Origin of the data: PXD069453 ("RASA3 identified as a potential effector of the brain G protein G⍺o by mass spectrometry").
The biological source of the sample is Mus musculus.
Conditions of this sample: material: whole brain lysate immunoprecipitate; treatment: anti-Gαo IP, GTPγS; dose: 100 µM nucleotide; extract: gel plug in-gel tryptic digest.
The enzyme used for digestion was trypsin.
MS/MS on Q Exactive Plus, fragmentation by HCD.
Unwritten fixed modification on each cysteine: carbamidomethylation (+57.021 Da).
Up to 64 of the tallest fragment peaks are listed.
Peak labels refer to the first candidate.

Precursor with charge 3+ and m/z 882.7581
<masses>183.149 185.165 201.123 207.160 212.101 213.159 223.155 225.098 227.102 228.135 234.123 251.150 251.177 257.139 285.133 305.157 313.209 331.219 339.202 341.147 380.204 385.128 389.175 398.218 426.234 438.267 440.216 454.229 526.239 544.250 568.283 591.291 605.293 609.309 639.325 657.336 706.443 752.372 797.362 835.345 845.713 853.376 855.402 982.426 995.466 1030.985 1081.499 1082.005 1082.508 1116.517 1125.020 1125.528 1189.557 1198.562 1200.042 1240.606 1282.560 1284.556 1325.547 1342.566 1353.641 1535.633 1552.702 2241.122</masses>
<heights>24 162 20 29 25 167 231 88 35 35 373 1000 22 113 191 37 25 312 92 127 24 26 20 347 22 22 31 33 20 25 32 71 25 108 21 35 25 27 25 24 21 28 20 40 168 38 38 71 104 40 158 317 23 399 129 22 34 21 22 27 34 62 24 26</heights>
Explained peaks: 331.219 y2 | 609.309 y4 | 305.157 y4^2 | 853.376 y6 | 995.466 y16^2 | 1030.985 y17^2 | 1081.499 y18^2 | 1125.020 y19^2 | 1198.562 y20^2 | 251.150 b2 | 398.218 b3 | 657.336 b6 | 313.209 y2-H2O | 591.291 y4-H2O | 1535.633 y12-NH3 | 1116.517 y19-NH3^2 | 1189.557 y20-H2O^2 | 380.204 b3-H2O | 234.123 b4-H2O^2 | 568.283 b5-H2O | 639.325 b6-H2O | 223.155 a2 | 228.135 int. QV | 257.139 int. HF-CO | 285.133 int. HF | 339.202 int. PIQ | 438.267 int. PIQV | 1082.005 y18^2 13C | 1082.508 y18^2 13C2 | 1125.528 y19^2 13C
Best candidate: IHFSTAPIQVFSTYSNEDYDRR (90%)
Molecular formula: C118H172N32O38
Calculated monoisotopic mass: 2645.2510 Da
Mass error: +0.5 ppm
Bond coverage: 8 of 21
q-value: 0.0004
Source protein: Neurabin-2 (Ppp1r9b, Q6R891)
Residues: 449-470
Organism: Mus musculus
Order taken from the database: I1-H2, P7-N16, E17-D18, Y19-D20